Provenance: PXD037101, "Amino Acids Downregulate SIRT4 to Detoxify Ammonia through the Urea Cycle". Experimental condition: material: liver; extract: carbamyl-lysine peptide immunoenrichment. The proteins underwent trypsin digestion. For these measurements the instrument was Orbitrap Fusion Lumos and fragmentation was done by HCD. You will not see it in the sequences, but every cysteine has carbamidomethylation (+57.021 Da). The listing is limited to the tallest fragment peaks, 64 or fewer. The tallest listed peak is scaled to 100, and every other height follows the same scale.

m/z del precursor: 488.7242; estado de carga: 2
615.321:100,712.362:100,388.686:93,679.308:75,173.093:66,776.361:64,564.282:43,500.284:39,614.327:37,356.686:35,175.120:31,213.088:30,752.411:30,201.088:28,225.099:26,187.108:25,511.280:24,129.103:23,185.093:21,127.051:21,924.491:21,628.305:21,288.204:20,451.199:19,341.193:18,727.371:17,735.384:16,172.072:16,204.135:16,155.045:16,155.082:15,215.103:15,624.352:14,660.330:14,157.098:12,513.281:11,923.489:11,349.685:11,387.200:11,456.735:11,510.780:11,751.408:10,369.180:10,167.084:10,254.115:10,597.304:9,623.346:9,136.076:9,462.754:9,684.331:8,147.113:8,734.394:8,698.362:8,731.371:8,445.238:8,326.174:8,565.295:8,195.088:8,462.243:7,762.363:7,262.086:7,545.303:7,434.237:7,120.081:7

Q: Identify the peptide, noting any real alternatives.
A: AEPDIM(ox)ER - 0.99

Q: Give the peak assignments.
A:
m/z 173.093: a2
m/z 175.120: y1
m/z 201.088: b2
m/z 326.174: internal PDI
m/z 356.686: y6-CH4SO^2
m/z 387.200: y3-CH4SO
m/z 388.686: y6^2
m/z 451.199: y3
m/z 500.284: y4-CH4SO
m/z 564.282: y4
m/z 679.308: y5
m/z 712.362: y6-CH4SO
m/z 776.361: y6